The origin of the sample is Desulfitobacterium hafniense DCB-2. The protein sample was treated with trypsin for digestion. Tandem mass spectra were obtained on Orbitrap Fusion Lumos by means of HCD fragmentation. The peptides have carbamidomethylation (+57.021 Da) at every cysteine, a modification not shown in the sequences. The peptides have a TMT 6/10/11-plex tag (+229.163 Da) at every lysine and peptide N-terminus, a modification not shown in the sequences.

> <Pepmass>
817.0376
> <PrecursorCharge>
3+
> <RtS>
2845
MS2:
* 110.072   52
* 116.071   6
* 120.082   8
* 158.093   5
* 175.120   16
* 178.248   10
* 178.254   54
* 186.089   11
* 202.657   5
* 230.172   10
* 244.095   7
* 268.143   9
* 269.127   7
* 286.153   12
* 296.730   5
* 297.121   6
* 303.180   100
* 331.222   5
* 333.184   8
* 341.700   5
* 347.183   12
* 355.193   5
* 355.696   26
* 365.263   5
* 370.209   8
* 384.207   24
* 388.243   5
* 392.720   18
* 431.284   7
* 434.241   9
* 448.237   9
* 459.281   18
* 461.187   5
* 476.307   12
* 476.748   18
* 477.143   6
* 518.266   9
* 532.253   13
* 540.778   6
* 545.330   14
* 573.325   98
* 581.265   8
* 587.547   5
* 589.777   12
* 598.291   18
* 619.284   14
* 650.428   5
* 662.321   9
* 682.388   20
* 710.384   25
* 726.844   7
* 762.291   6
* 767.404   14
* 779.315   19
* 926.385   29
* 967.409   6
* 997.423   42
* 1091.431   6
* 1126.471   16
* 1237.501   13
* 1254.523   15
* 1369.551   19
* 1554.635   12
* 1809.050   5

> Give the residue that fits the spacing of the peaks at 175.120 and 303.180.
A difference of 128.060 is observed; it matches glutamine (Q), residue mass 128.059.

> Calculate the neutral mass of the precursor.
That works out to 2448.091 Da: (m/z − 1.00728) × 3.

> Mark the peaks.
175.120 [y1+], 303.180 [y2+], 532.253 [y5+], 619.284 [y6+], 779.315 [y7+], 926.385 [y8+], 997.423 [y9+], 1126.471 [y10+], 1254.523 [y11+], 1369.551 [y12+], 1554.635 [y14+], 331.222 [b1+], 388.243 [b2+], 459.281 [b3+], 573.325 [b4+], 710.384 [b5+], 355.696 [b5++], 767.404 [b6+], 384.207 [b6++], 448.237 [b7++], 476.748 [b8++], 540.778 [b9++], 598.291 [b10++], 662.321 [b11++], 726.844 [b12++], 158.093 [y1-NH3+], 286.153 [y2-NH3+], 762.291 [y7-NH3+], 1237.501 [y11-NH3+], 347.183 [b5-NH3++], 589.777 [b10-NH3++], 431.284 [a3+], 545.330 [a4+], 682.388 [a5+], 186.089 [internal-AN], 244.095 [internal-QD], 110.072 [Imm-H], 120.082 [Imm-F], 230.172 [whole tag]

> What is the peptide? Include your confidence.
TGANHGQGQDQEAFCSGGDQR
Match probability: 99%

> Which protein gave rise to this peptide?
1,4-dihydroxy-2-naphthoyl-CoA synthase (menB, B8FTZ0), residues 64 to 84.